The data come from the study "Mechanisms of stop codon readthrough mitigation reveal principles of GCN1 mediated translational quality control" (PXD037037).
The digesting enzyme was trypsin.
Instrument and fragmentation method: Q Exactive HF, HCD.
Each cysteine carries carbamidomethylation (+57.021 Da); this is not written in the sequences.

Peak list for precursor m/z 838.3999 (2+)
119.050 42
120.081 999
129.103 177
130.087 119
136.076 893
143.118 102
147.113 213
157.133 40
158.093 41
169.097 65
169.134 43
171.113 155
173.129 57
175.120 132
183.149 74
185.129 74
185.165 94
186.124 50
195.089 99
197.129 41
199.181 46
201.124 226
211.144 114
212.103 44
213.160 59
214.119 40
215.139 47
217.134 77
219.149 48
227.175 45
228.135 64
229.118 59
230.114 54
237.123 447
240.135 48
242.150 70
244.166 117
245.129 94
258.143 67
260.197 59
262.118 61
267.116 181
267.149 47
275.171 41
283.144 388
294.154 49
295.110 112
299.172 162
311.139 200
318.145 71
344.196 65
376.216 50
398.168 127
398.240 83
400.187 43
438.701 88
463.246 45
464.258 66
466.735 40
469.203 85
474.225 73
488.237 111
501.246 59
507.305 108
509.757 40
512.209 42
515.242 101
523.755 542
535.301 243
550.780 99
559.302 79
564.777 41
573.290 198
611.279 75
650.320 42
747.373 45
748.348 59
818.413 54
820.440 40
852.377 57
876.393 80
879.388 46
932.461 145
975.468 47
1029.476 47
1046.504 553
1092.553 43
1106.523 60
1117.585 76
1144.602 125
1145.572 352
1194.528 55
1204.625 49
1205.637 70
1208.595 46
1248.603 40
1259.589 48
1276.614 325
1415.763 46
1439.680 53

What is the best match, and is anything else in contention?
AVQVHPDANNVMYFA (0.99)

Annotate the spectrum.
y2+	237.123
y3+	400.187
b2+	171.113
b3+	299.172
b4+	398.240
b5+	535.301
b7+	747.373
b8+	818.413
b9+	932.461
b9++	466.735
b10+	1046.504
b10++	523.755
b11+	1145.572
b11++	573.290
b12+	1276.614
b13+	1439.680
b10-NH3+	1029.476
b10-NH3++	515.242
b11-NH3++	564.777
b12-NH3+	1259.589
a2+	143.118
a5+	507.305
int. NV-CO	186.124
int. NV	214.119
int. VQ	228.135
int. MY-CO	267.116
int. YF-CO	283.144
int. MY	295.110
int. YF	311.139
int. PDAN	398.168
int. PDANN	512.209
int. PDANNV	611.279
imm(F)	120.081
imm(Y)	136.076